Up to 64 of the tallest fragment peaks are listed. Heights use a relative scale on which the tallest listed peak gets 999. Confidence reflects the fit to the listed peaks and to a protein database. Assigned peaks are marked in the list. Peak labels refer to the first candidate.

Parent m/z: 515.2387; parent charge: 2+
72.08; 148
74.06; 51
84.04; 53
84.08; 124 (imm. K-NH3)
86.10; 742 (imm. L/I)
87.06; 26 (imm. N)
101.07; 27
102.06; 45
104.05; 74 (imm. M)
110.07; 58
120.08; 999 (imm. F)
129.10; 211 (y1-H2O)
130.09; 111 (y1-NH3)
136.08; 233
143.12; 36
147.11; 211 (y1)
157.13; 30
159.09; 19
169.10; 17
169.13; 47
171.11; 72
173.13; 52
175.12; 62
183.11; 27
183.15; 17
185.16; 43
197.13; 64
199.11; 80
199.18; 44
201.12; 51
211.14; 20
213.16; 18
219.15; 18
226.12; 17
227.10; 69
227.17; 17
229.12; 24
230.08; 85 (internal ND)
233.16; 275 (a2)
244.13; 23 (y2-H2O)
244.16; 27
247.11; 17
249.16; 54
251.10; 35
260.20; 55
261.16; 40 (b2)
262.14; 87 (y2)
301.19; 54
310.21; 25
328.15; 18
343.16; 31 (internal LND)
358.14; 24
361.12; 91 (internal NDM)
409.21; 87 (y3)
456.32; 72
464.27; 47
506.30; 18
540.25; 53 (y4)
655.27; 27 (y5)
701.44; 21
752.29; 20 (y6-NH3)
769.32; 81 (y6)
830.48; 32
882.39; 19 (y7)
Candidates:
- FLNDMFDK, probability 99%
Formula: C47H68N10O14S; Calculated monoisotopic mass: 1028.4637 Da; Matched intensity: 64%; Bond coverage: 7 of 7; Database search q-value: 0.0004; Observed mass: 1028.463 Da; Order not fixed by the main ion series: none

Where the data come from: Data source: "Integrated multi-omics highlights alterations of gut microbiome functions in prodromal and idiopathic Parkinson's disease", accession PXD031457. Protein digestion was performed with trypsin. Data acquired on Q Exactive HF.